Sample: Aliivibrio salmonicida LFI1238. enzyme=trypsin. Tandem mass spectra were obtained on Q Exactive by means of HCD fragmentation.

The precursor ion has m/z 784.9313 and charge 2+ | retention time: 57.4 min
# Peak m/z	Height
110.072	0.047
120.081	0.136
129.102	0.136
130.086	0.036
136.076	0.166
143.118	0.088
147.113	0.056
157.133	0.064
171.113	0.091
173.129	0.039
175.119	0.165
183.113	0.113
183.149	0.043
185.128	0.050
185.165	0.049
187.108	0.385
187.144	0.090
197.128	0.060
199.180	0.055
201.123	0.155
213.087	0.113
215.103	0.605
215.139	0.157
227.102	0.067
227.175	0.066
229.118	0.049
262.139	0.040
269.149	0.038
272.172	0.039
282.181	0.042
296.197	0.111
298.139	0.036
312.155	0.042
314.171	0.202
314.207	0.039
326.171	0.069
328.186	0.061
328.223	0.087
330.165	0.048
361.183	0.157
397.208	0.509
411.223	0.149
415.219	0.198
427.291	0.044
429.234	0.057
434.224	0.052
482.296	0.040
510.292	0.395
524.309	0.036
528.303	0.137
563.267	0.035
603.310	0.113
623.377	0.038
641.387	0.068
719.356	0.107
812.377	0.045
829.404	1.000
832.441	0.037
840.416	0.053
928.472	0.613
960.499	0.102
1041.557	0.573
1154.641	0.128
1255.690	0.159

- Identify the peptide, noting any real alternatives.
  DVVTLIVPELEGER - confident

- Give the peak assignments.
  173.13 internal VT-CO | 175.12 y1 | 183.11 internal VT-H2O | 187.11 a2 | 187.14 internal TL-CO | 197.13 internal VP | 199.18 internal LI-CO | 201.12 internal VT | 215.10 b2 | 215.14 internal TL | 227.10 internal PE | 227.18 internal LI | 296.20 internal VTL-H2O | 314.17 b3 | 314.21 internal VTL | 326.17 internal VPE | 328.22 internal TLI | 361.18 y3 | 397.21 b4-H2O | 415.22 b4 | 427.29 internal VTLI | 510.29 b5-H2O | 528.30 b5 | 603.31 y5 | 623.38 b6-H2O | 641.39 b6 | 812.38 y7-NH3 | 829.40 y7 | 928.47 y8 | 1041.56 y9 | 1154.64 y10 | 1255.69 y11
Likely co-fragmented peptide: GILGATIAQQPDLIGALGVETADK/3 at m/z 784.43, with 147.11 y1 | 171.11 b2 | 262.14 y2 | 434.22 y4 | 563.27 y5 | 719.36 y7 | 832.44 y8 | 960.50 y10